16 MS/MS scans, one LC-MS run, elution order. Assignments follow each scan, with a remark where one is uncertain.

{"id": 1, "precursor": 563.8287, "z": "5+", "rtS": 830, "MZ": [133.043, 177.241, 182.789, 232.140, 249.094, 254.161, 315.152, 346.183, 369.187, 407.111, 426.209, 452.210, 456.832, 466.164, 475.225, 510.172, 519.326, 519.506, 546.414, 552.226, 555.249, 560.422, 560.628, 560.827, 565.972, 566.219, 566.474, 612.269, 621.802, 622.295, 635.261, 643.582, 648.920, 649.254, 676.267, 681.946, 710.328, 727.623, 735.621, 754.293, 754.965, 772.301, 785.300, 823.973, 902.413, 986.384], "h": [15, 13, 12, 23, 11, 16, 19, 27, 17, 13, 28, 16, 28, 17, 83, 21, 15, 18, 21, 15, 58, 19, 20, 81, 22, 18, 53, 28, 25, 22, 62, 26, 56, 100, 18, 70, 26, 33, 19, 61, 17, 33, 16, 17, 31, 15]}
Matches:
1. RPDGEGC[Carbamidomethyl]VDENEC[Carbamidomethyl]QTKPGIC[Carbamidomethyl]ENGR with a calcium ion in place of two protons (+37.947 Da); the site is not settled, probability 90%
Protein: Fibrillin-1 (FBN1, P35555)
Organism: Homo sapiens
Assigned peaks: {"133.04": "Imm-C(cam)", "232.14": "y2+", "254.16": "b2+", "346.18": "y3+", "369.19": "b3+", "426.21": "b4+", "475.23": "y4+", "555.25": "b5+", "560.42": "prec-NH3^5", "560.63": "prec-NH3^5 M+1", "612.27": "b6+", "621.80": "y11-NH3++", "635.26": "y5+", "648.92": "y16+++", "649.25": "y16+++ M+1", "681.95": "y17+++", "710.33": "y12++", "727.62": "b19+++", "754.29": "y19+++", "772.30": "b7+", "823.97": "b21+++", "902.41": "y8+"}

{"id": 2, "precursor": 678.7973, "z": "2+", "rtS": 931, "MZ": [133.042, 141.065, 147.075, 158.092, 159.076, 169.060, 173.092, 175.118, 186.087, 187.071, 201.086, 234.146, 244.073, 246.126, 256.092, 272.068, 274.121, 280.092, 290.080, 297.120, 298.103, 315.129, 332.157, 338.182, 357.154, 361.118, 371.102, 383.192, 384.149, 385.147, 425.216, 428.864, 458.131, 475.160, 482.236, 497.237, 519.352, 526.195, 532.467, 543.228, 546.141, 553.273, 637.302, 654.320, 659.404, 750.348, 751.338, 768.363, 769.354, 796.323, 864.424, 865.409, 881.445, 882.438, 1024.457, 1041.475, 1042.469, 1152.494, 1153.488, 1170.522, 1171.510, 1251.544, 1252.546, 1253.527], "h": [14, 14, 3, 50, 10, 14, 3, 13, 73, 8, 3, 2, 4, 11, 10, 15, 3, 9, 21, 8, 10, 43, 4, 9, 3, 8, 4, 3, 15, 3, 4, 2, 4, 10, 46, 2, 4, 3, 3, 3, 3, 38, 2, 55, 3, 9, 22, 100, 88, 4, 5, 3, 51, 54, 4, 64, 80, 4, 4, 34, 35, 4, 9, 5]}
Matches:
1. NAEC[Carbamidomethyl]INTAGSYR at M+1, probability 55%
2. NAEC[Carbamidomethyl]IN[Deamidated]TAGSYR, probability 20%
Assigned peaks for the leading candidate: {"133.04": "Imm-C(cam)", "158.09": "a2+", "169.06": "b2-NH3+", "173.09": "TA internal", "175.12": "y1+", "186.09": "b2+", "201.09": "AE internal", "246.13": "C[Carbamidomethyl]I-CO internal", "272.07": "EC[Carbamidomethyl]-H2O internal", "274.12": "C[Carbamidomethyl]I internal", "290.08": "EC[Carbamidomethyl] internal", "297.12": "b3-H2O+", "298.10": "b3-NH3+", "315.13": "b3+", "338.18": "y2+", "361.12": "AEC[Carbamidomethyl] internal", "425.22": "y3+", "458.13": "b4-NH3+", "475.16": "b4+", "482.24": "y4+", "553.27": "y5+", "654.32": "y6+", "750.35": "y7-H2O+", "751.34": "y7-NH3+", "768.36": "y7+", "864.42": "y8-NH3+", "881.45": "y8+", "1024.46": "y9-NH3+", "1041.48": "y9+", "1153.49": "y10-NH3+", "1170.52": "y10+"}

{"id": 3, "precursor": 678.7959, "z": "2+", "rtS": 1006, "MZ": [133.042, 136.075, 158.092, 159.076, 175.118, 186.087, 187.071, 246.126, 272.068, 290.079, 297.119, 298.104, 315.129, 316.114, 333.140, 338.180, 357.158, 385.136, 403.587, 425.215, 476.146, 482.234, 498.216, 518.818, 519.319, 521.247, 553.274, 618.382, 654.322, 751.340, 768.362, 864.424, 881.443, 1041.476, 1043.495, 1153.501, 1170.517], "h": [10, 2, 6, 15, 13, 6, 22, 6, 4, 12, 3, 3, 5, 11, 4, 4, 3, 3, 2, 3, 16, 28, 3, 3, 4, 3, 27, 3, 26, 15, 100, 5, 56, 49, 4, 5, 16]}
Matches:
1. N[Deamidated]AEC[Carbamidomethyl]INTAGSYR, probability 98%
Bonds covered: 10 of 11
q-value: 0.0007
Protein: Fibrillin-1 (FBN1, P35555)
Organism: Homo sapiens
Order not shown by the fragments: N1-A2
Assigned peaks: {"133.04": "Imm-C(cam)", "136.08": "Imm-Y", "158.09": "y1-NH3+", "159.08": "a2+", "175.12": "y1+", "187.07": "b2+", "272.07": "EC[Carbamidomethyl]-H2O internal", "290.08": "EC[Carbamidomethyl] internal", "298.10": "b3-H2O+", "316.11": "b3+", "338.18": "y2+", "425.22": "y3+", "476.15": "b4+", "482.23": "y4+", "521.25": "y9++", "553.27": "y5+", "654.32": "y6+", "751.34": "y7-NH3+", "768.36": "y7+", "864.42": "y8-NH3+", "881.44": "y8+", "1041.48": "y9+", "1153.50": "y10-NH3+", "1170.52": "y10+"}

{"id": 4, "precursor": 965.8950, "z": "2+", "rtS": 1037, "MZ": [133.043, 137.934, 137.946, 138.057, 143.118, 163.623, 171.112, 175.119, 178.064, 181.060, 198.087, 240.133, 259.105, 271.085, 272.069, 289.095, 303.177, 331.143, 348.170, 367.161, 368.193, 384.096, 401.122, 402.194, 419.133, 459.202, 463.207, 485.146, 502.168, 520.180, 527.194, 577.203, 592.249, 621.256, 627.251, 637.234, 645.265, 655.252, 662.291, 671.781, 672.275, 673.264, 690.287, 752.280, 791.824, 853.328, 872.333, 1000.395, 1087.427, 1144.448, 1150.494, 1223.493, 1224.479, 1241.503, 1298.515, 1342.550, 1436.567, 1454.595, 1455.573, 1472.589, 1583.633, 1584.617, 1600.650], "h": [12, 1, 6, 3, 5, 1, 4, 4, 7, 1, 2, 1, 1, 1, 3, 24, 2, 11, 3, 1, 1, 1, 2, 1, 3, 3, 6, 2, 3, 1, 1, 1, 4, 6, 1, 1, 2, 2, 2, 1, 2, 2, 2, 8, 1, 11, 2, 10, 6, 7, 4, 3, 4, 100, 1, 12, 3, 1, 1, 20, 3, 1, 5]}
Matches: no confident match

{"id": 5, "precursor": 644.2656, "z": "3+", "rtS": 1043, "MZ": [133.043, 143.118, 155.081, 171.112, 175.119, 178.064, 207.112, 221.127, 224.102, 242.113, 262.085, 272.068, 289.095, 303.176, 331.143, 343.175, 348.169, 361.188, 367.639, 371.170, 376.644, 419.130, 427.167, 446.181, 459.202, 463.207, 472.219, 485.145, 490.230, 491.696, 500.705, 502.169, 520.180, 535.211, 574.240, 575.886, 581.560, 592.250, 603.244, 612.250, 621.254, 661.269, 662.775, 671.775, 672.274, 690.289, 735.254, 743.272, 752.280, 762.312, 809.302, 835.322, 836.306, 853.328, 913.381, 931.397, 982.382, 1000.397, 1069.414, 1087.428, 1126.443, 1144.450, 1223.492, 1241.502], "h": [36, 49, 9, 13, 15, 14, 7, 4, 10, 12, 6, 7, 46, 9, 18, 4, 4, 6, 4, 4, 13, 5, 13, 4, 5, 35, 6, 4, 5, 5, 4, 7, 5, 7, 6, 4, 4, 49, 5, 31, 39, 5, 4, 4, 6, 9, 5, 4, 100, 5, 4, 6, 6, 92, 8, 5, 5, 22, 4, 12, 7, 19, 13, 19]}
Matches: none found

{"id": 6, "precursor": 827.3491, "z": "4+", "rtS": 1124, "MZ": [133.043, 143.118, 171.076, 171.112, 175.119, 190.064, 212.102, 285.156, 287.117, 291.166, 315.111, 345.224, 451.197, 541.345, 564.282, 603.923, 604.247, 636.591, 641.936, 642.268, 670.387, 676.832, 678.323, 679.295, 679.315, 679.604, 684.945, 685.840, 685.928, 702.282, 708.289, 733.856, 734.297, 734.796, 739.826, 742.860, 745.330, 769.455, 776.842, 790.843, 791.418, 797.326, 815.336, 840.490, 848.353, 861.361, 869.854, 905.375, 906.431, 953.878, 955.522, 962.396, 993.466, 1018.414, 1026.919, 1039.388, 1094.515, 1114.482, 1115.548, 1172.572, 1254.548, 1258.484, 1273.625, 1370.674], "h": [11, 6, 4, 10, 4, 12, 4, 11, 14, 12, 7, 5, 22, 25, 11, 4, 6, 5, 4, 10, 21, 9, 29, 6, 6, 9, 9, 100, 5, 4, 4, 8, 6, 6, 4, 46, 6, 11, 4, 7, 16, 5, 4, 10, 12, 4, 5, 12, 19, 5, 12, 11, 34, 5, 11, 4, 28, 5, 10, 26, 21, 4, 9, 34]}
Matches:
1. [Carbamidomethyl]-C[Carbamidomethyl]PPGFTQHHTSC[Carbamidomethyl]IDNNEC[Carbamidomethyl]TSDINLC[Carbamidomethyl]GSK, probability 35%
2. C[Carbamidomethyl]PPGFTQH[Carbamidomethyl]HTSC[Carbamidomethyl]IDNNEC[Carbamidomethyl]TSDINLC[Carbamidomethyl]GSK, probability 15%
3. C[Carbamidomethyl]PPGFTQHH[Carbamidomethyl]TSC[Carbamidomethyl]IDNNEC[Carbamidomethyl]TSDINLC[Carbamidomethyl]GSK, probability 15%
Assigned peaks for the leading candidate: {"133.04": "Imm-C(cam)", "190.06": "a1+", "287.12": "a2+", "291.17": "y3+", "315.11": "b2+", "451.20": "y4+", "564.28": "y5+", "603.92": "b15+++", "641.94": "b16+++", "678.32": "y6+", "684.95": "b17+++", "734.30": "b12++", "734.80": "b12++ M+1", "790.84": "b13++", "797.33": "y14-H2O++", "848.35": "b14++", "905.38": "b15++", "906.43": "y8+", "953.88": "b16-NH3++", "962.40": "b16++", "993.47": "y9+", "1018.41": "b17-NH3++", "1026.92": "b17++", "1094.52": "y10+", "1254.55": "y11+", "1258.48": "b21++"}

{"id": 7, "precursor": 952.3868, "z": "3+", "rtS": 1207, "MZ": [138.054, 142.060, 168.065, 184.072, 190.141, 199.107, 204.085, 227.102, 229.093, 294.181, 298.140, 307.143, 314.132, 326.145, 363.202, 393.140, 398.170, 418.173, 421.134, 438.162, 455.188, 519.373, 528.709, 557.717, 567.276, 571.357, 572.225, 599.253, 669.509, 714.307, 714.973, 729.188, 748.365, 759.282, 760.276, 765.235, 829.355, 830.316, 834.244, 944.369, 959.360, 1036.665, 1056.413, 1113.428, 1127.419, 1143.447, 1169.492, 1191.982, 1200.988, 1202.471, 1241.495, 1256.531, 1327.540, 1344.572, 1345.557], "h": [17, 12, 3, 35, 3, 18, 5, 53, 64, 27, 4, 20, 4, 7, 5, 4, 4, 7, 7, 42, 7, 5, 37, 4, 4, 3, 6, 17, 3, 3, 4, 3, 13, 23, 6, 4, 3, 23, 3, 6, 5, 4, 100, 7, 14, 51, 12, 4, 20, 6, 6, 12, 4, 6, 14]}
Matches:
1. [Carbamidomethyl]-GNPEPPVSGEM[Oxidation]DDNSLSPEAC[Carbamidomethyl]YEC[Carbamidomethyl]K, probability 70%
Assigned peaks: {"199.11": "PE-CO internal", "227.10": "PE internal", "229.09": "b2+", "294.18": "PPV internal", "298.14": "PEA internal", "307.14": "y2+", "314.13": "SPE internal", "326.15": "b3+", "418.17": "y3-H2O+", "438.16": "b4-NH3+", "455.19": "b4+", "528.71": "y8++", "567.28": "PPVSGE internal", "572.23": "y9++", "599.25": "y4+", "748.37": "b7+", "759.28": "y5+", "830.32": "y6+", "959.36": "y7+", "1056.41": "y8+", "1143.45": "y9+", "1191.98": "y21-H2O++", "1200.99": "y21++", "1256.53": "y10+"}

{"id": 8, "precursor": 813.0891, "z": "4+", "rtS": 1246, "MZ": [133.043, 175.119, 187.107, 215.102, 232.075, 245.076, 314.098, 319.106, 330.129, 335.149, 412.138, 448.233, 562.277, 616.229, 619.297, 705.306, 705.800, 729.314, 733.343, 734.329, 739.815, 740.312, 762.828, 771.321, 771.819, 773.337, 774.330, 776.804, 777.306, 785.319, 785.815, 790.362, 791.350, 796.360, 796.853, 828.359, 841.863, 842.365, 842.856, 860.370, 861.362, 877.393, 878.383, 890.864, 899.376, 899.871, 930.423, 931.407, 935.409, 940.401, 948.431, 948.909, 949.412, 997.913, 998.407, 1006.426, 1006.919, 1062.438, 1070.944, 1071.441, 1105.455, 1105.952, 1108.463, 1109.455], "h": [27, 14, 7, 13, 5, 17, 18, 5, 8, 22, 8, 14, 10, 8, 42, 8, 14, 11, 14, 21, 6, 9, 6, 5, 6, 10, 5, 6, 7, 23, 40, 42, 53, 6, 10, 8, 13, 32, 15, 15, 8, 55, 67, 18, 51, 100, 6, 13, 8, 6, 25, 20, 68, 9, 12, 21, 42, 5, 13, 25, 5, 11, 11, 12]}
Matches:
1. C[Carbamidomethyl]NHGFILSHNNDC[Carbamidomethyl]IDVDEC[Carbamidomethyl]ASGNGNLC[Carbamidomethyl]R at M+1, probability 85%
Bonds covered: 19 of 27
Protein: Fibrillin-1 (FBN1, P35555)
Organism: Homo sapiens
Order not shown by the fragments: C1-H3, G4-F5, L7-D12
Assigned peaks: {"133.04": "a1+", "175.12": "y1+", "187.11": "DV-CO internal", "215.10": "DV internal", "232.08": "C[Carbamidomethyl]A internal", "245.08": "DE internal", "319.11": "C[Carbamidomethyl]AS internal", "330.13": "DVD internal", "335.15": "y2+", "412.14": "b3+", "448.23": "y3+", "562.28": "y4+", "616.23": "b5+", "619.30": "y5+", "705.31": "b12++", "729.31": "b6+", "733.34": "y6+", "773.34": "y7-NH3+", "776.80": "b13-NH3++", "777.31": "b13-NH3++ M+1", "785.32": "b13++", "785.82": "b13++ M+1", "790.36": "y7+", "841.86": "b14++", "842.37": "b14++ M+1", "860.37": "y8-NH3+", "877.39": "y8+", "878.38": "y23+++", "890.86": "b15-NH3++", "899.38": "b15++", "899.87": "b15++ M+1", "930.42": "y9-H2O+", "931.41": "y9-NH3+", "940.40": "b16-NH3++", "948.43": "y9+", "948.91": "b16++", "949.41": "b16++ M+1", "997.91": "b17-NH3++", "998.41": "b17-NH3++ M+1", "1006.43": "b17++", "1006.92": "b17++ M+1", "1062.44": "b18-NH3++", "1070.94": "b18++", "1071.44": "b18++ M+1", "1108.46": "y10+"}

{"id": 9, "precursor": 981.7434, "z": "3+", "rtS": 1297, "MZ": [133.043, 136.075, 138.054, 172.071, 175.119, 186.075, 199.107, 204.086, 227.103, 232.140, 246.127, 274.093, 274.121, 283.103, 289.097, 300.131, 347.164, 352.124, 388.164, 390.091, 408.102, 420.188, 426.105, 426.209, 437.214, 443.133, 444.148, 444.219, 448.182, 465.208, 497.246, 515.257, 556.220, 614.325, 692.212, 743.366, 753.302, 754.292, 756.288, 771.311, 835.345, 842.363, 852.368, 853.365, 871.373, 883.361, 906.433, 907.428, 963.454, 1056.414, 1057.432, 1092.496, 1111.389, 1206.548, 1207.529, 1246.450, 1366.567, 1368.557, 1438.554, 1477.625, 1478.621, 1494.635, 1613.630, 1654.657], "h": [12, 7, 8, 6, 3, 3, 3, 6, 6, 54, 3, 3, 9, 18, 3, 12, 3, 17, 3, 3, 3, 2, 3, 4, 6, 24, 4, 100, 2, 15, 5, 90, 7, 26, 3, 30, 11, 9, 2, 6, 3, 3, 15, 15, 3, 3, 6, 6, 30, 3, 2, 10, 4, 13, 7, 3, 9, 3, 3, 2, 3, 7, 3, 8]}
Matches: unidentified

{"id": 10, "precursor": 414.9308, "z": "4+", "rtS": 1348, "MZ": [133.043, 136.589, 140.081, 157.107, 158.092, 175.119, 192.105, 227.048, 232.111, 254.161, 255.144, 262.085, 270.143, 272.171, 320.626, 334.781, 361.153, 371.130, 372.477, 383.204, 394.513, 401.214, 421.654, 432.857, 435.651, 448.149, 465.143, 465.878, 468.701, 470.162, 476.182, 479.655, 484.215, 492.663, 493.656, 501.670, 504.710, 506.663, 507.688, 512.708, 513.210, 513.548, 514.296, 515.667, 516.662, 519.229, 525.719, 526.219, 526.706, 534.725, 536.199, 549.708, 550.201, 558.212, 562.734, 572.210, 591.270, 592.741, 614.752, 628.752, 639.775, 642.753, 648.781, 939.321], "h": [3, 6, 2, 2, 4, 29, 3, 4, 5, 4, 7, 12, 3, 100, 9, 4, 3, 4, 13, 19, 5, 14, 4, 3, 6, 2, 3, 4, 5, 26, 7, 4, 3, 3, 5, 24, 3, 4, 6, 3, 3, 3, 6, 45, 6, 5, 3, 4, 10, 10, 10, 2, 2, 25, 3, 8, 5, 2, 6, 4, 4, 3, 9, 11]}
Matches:
1. TC[Carbamidomethyl]VDINEC[Carbamidomethyl]LLEPR and a calcium ion in place of two protons (+37.947 Da), position not fixed by the fragments, probability 90%
Protein: Fibrillin-1 (FBN1, P35555)
Organism: Homo sapiens
Assigned peaks: {"133.04": "Imm-C(cam)", "136.59": "y2++", "157.11": "y1-H2O+", "158.09": "y1-NH3+", "175.12": "y1+", "192.11": "y3-H2O++", "254.16": "y2-H2O+", "255.14": "y2-NH3+", "262.09": "b2+", "272.17": "y2+", "361.15": "b3+", "383.20": "y3-H2O+", "401.21": "y3+", "468.70": "y7-H2O++", "476.18": "b4+", "514.30": "y4+", "525.72": "y8-H2O++", "534.73": "y8++", "591.27": "y9++", "639.78": "y10-H2O++", "648.78": "y10++"}

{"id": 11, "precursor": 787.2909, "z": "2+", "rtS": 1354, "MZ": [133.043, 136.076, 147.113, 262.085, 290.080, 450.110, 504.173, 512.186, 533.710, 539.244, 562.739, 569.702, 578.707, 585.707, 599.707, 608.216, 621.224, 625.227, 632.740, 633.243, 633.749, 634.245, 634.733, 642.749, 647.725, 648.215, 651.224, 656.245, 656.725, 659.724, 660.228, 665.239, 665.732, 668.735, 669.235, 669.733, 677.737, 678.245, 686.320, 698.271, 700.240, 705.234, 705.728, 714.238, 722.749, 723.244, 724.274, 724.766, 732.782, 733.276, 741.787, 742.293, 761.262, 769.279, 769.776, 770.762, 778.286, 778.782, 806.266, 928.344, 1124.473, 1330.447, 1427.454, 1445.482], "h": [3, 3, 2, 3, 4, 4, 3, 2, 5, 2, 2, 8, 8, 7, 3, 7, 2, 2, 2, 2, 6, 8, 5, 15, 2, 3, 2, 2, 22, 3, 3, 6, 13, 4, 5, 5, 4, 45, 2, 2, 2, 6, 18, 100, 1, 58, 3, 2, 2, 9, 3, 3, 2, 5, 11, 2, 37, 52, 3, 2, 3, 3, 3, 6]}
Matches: no reliable match

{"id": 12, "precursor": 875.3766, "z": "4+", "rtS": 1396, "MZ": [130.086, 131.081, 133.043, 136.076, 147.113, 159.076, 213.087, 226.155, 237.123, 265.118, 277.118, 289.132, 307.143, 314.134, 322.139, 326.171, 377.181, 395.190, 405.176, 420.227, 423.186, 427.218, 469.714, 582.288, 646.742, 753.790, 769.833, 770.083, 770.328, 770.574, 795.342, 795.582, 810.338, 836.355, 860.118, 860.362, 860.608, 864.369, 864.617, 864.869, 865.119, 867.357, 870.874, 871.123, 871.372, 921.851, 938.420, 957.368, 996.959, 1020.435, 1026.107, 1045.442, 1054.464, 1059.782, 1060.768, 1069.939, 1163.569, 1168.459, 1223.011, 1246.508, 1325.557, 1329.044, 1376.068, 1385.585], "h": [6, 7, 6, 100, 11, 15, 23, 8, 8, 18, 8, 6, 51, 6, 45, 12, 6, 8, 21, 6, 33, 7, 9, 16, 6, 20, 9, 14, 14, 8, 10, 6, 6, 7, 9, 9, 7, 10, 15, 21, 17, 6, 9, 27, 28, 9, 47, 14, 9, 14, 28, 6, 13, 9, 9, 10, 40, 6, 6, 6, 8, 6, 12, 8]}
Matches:
1. TGYTPDITGTSC[Carbamidomethyl]VDLNEC[Carbamidomethyl]NQAPKPC[Carbamidomethyl]NFIC[Carbamidomethyl]K with a potassium ion in place of a proton (+37.956 Da) (unlocalised), probability 40%
Assigned peaks: {"130.09": "y1-NH3+", "131.08": "a2+", "133.04": "Imm-C(cam)", "136.08": "Imm-Y", "147.11": "y1+", "159.08": "b2+", "213.09": "PD internal", "226.16": "PK internal", "237.12": "YT-CO internal", "265.12": "YT internal", "289.13": "y2-H2O+", "307.14": "y2+", "314.13": "TPD internal", "322.14": "b3+", "326.17": "PDI internal", "395.19": "a4+", "405.18": "b4-H2O+", "420.23": "y3+", "423.19": "b4+", "427.22": "TPDI internal", "469.71": "y7++", "582.29": "y9++", "870.87": "prec-H2O++++", "871.12": "prec-NH3++++", "871.37": "prec-NH3++++ M+1", "938.42": "y7+", "996.96": "y16++", "1026.11": "y26+++", "1059.78": "y27+++", "1163.57": "y9+", "1246.51": "y20++", "1325.56": "y22++", "1376.07": "y23++"}

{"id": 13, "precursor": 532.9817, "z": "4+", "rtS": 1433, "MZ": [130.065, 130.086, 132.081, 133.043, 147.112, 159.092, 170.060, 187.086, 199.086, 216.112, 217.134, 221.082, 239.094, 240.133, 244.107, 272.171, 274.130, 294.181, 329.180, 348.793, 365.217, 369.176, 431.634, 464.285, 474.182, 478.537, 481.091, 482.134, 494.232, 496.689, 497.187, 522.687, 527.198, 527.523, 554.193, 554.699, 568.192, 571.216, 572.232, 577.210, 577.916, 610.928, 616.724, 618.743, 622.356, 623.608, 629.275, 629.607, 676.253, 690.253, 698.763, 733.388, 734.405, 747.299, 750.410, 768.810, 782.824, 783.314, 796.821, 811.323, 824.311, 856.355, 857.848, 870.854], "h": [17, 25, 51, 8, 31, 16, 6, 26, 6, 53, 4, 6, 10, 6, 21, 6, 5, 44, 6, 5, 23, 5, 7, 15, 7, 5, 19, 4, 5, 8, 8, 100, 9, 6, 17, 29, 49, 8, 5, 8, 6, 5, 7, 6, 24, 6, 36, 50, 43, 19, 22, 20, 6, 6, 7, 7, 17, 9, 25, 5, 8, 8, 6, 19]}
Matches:
1. GWGPHC[Carbamidomethyl]EIC[Carbamidomethyl]PFQGTVAFK, carrying a calcium ion in place of two protons (+37.947 Da) at an undetermined site, probability 90%
Protein: Fibrillin-1 (FBN1, P35555)
Organism: Homo sapiens
Assigned peaks: {"130.09": "y1-NH3+", "133.04": "Imm-C(cam)", "147.11": "y1+", "159.09": "Imm-W", "216.11": "a2+", "244.11": "b2+", "294.18": "y2+", "329.18": "GTVA internal", "365.22": "y3+", "431.63": "b7++", "464.29": "y4+", "568.19": "b9++", "577.92": "y14+++", "616.72": "b10++", "622.36": "y6+", "629.28": "y16+++", "629.61": "y16+++ M+1", "690.25": "b11++", "733.39": "y7-NH3+", "750.41": "y7+", "824.31": "b14-H2O++", "857.85": "y14-NH3++"}

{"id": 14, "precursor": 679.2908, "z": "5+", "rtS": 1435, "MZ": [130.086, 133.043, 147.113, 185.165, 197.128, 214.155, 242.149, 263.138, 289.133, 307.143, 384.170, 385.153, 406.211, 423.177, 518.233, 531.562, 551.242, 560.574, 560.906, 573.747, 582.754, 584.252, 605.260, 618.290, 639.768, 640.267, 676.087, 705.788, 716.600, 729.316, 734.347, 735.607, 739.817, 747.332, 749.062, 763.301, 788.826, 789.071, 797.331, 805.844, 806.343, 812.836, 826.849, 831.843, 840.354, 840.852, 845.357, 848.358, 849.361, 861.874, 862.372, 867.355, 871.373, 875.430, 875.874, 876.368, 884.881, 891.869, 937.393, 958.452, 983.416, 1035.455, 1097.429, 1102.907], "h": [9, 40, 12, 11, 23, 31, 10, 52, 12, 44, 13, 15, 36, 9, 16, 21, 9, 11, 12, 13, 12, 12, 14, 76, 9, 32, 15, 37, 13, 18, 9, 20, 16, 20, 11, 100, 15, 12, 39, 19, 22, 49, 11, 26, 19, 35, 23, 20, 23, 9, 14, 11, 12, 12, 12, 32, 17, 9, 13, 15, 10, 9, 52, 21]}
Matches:
1. QIC[Carbamidomethyl]PYGSGIIVGPDDSAVDMDEC[Carbamidomethyl]KEPDVC[Carbamidomethyl]K with a potassium ion in place of a proton (+37.956 Da) (unlocalised), probability 90%
Protein: Fibrillin-1 (FBN1, P35555)
Organism: Homo sapiens
Assigned peaks: {"130.09": "y1-NH3+", "133.04": "Imm-C(cam)", "147.11": "y1+", "214.16": "a2+", "242.15": "b2+", "289.13": "y2-H2O+", "307.14": "y2+", "384.17": "b3-H2O+", "385.15": "b3-NH3+", "406.21": "y3+", "518.23": "y8++", "573.75": "y9-H2O++", "582.75": "y9++", "618.29": "y5+", "640.27": "y10++", "705.79": "y11++", "716.60": "y18+++", "729.32": "y6-H2O+", "735.61": "y19+++", "747.33": "y6+", "763.30": "y12++", "806.34": "b7+", "812.84": "y13++", "845.36": "b8-H2O+", "848.36": "y14++", "875.43": "y7+", "891.87": "y15++", "958.45": "b9-H2O+", "1035.46": "y8+", "1102.91": "y19++"}

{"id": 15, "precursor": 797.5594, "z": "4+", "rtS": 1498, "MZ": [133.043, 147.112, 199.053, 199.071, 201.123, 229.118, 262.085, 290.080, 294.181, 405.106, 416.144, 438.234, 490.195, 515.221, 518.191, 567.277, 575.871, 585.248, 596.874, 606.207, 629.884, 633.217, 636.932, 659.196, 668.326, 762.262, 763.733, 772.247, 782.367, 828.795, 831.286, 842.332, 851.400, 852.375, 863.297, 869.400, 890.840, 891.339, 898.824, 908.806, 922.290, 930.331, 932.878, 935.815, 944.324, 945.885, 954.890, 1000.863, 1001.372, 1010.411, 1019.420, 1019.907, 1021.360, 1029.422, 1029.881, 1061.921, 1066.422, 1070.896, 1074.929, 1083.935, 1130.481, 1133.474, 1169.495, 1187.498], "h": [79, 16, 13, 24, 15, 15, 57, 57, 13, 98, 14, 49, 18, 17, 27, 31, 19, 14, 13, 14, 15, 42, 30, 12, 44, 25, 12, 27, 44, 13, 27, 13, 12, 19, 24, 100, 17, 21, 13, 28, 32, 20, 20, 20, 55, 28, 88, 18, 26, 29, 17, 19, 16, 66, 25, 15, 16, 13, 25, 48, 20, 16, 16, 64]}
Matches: not identified

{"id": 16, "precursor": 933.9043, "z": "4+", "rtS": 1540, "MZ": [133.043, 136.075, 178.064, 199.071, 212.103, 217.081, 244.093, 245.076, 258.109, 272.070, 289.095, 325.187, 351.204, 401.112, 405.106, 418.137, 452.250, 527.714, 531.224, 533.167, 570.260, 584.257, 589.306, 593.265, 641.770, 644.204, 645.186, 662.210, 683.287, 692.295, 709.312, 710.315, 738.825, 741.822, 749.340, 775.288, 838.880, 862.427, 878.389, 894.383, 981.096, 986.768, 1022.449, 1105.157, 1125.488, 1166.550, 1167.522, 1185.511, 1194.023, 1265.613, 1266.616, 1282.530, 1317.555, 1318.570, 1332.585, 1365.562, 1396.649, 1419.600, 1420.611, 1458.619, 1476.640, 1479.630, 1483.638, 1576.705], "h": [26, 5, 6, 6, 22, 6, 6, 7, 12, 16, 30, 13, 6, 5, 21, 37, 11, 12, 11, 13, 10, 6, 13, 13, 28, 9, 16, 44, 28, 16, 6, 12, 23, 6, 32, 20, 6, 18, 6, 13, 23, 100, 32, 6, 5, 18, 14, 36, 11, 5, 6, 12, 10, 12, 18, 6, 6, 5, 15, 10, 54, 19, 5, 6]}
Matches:
1. N[Deamidated]EC[Carbamidomethyl]QEIPNIC[Carbamidomethyl]SHGQC[Carbamidomethyl]IDTVGSFYC[Carbamidomethyl]LC[Carbamidomethyl]HTGFK, probability 85%
Bonds covered: 19 of 30
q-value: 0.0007
Protein: Fibrillin-1 (FBN1, P35555)
Organism: Homo sapiens
Order not shown by the fragments: N1-E2, P7-I9, C10-S11, G13-D17, T18-V19, G29-K31
Assigned peaks: {"133.04": "Imm-C(cam)", "136.08": "Imm-Y", "212.10": "PN internal", "217.08": "a2+", "245.08": "b2+", "258.11": "QE internal", "289.10": "C[Carbamidomethyl]Q internal", "325.19": "IPN internal", "351.20": "y3+", "405.11": "b3+", "418.14": "EC[Carbamidomethyl]Q internal", "452.25": "y4+", "531.22": "C[Carbamidomethyl]QEI internal", "533.17": "b4+", "584.26": "y9-H2O++", "589.31": "y5+", "593.27": "y9++", "644.20": "b5-H2O+", "645.19": "b5-NH3+", "662.21": "b5+", "709.31": "PNIC[Carbamidomethyl]SH internal", "710.32": "y11++", "738.83": "y12++", "749.34": "y6+", "775.29": "b6+", "838.88": "y14++", "862.43": "y7+", "986.77": "y25+++", "1022.45": "y8+", "1125.49": "y19++", "1167.52": "y9-H2O+", "1185.51": "y9+", "1194.02": "y20++", "1317.56": "y22++", "1332.59": "y10+", "1365.56": "y23-NH3++", "1419.60": "y11+", "1458.62": "y12-H2O+", "1476.64": "y12+", "1479.63": "y25++", "1483.64": "b25-H2O++"}

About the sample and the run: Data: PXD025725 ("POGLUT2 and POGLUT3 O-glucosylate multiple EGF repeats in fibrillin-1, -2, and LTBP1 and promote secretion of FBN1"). Sample: Homo sapiens. Experimental condition: strain: HEK293T; material: recombinant protein purified from conditioned medium; genotype: POGLUT2 and POGLUT3 double knockout; protein: FBN1 C-terminal fragment. For digestion, trypsin was used. Acquisition details: instrument Q Exactive, fragmentation HCD.